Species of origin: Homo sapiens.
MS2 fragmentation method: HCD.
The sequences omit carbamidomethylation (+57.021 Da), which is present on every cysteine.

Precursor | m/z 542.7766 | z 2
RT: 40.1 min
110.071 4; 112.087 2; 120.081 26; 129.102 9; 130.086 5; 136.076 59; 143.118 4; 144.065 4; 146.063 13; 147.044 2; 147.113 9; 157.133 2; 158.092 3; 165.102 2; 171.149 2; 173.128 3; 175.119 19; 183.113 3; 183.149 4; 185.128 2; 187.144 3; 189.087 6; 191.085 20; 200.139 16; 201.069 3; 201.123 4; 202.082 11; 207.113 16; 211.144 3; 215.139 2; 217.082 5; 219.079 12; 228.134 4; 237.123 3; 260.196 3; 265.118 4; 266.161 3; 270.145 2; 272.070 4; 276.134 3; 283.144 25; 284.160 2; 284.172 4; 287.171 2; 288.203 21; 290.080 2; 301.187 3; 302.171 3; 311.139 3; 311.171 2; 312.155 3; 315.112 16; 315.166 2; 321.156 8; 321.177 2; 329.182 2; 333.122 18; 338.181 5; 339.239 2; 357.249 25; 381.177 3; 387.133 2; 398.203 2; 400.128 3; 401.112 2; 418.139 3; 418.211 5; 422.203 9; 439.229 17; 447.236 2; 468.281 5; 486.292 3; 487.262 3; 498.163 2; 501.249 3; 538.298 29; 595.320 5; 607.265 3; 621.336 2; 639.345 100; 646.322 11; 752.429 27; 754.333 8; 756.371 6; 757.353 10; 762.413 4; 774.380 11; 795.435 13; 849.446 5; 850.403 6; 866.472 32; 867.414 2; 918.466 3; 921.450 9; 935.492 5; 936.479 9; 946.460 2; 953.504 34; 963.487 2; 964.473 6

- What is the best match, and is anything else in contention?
  MSNITVTYR
Match confidence: firm

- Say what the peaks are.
  112.087 immonium R-NH3, 136.076 immonium Y, 158.092 y1-NH3, 173.128 internal-TV-CO, 175.119 y1, 183.113 internal-TV-H2O, 187.144 internal-IT-CO, 191.085 a2, 200.139 internal-NI-CO, 201.069 b2-H2O, 201.123 internal-TV, 202.082 internal-SN, 215.139 internal-IT, 219.079 b2, 228.134 internal-NI, 237.123 internal-TY-CO, 265.118 internal-TY, 284.160 internal-TVT-H2O, 302.171 internal-TVT, 311.171 y5-H2O^2, 315.112 b3-H2O, 315.166 internal-SNI, 321.156 y2-NH3, 329.182 internal-NIT, 333.122 b3, 338.181 y2, 422.203 y3-NH3, 439.229 y3, 538.298 y4, 621.336 y5-H2O, 639.345 y5, 646.322 b6, 752.429 y6, 849.446 y7-NH3, 866.472 y7, 935.492 y8-H2O, 936.479 y8-NH3, 953.504 y8

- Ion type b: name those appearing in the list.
  b2, b3 and b6.

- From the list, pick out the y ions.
  y1, y2, y3, y4, y5, y6, y7 and y8.

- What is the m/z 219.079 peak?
  Ion: b2. m/z: 219.079. Corresponds to the first 2 residues (MS), charge 1+.